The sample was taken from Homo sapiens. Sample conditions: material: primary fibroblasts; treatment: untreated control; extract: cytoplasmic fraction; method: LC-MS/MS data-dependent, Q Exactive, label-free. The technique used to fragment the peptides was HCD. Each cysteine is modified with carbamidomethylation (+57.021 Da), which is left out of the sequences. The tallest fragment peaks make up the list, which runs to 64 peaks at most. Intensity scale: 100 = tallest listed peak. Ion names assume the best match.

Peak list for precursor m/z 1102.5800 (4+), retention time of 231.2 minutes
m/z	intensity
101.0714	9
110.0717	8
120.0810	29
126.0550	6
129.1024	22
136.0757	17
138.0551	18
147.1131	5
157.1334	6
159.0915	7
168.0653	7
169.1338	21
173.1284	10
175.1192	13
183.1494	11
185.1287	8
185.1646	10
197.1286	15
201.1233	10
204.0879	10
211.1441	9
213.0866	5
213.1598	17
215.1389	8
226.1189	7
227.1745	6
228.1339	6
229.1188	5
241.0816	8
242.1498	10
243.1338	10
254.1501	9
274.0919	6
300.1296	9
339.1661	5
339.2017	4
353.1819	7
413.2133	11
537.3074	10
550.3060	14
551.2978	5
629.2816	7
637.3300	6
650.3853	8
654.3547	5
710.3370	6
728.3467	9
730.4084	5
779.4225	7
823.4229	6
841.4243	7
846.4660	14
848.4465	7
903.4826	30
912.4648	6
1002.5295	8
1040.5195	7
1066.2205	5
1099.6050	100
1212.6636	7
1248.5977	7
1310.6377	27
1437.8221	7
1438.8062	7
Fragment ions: 1099.6050 y9, 903.4826 y7, 120.0810 immonium F, 550.3060 y9++, 846.4660 y6, 175.1192 y1, 242.1498 int(VAA), 728.3467 b6, 101.0714 immonium Q, 254.1501 int(PVG), 110.0717 immonium H, 241.0816 b2-H2O, 841.4243 b7, 848.4465 b15++, 629.2816 b5, 159.0915 immonium W, 823.4229 b7-H2O, 710.3370 b6-H2O, 339.2017 int(IQP)
Best hit: EEELQVIQPDKSISVAAGESATLHCTVTSLIPVGPIQWFR via the M+1 peak (60%)
Observed mass: 4406.291 Da (M+1 peak)